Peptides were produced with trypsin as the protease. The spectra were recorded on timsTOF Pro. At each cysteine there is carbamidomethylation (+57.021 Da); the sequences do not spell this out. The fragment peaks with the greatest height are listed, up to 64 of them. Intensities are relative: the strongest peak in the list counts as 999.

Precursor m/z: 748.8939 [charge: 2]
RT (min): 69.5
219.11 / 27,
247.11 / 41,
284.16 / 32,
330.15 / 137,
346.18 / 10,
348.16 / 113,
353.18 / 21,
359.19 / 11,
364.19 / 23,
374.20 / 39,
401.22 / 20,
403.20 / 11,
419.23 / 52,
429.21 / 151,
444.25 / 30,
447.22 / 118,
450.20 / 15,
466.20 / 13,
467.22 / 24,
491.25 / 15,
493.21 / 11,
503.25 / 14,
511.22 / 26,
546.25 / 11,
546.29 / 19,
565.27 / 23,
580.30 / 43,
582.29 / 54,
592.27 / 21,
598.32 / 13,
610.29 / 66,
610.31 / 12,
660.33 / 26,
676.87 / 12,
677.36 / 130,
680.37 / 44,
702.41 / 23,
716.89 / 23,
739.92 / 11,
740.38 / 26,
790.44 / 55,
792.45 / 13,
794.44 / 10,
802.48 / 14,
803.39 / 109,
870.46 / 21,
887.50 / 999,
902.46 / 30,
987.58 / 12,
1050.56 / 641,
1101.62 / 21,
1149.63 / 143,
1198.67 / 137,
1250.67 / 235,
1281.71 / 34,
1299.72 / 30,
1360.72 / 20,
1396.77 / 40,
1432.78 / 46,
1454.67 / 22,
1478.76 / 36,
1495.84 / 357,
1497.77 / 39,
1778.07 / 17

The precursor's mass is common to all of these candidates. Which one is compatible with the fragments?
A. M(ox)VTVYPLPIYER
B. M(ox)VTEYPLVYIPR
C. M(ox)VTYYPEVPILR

Choice A (M(ox)VTVYPLPIYER). The matched b and y ions number 13 for A, 4 for B and 5 for C.

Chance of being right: 99%
Fragment annotation: 219.11 (a2), 247.11 (b2), 284.16 (b3-CH4SO), 330.15 (b3-H2O), 346.18 (int. TVY-H2O), 348.16 (b3), 364.19 (int. TVY), 374.20 (int. YPL), 419.23 (a4), 429.21 (b4-H2O), 444.25 (y7²⁺), 447.22 (b4), 450.20 (y3-NH3), 467.22 (y3), 503.25 (int. PIYE), 580.30 (y4), 582.29 (a5), 592.27 (b5-H2O), 610.29 (b5), 660.33 (y5-NH3), 677.36 (y5), 716.89 (prec-CH4SO²⁺), 740.38 (prec-NH3²⁺), 790.44 (y6), 870.46 (y7-NH3), 887.50 (y7), 1050.56 (y8), 1149.63 (y9), 1250.67 (y10)
Likely co-fragmented peptide: VPTPNVSVVDLTVR/2 at m/z 748.43, with 702.41 (y6), 794.44 (b8), 987.58 (y9), 1101.62 (y10), 1198.67 (y11), 1299.72 (y12), 1396.77 (y13)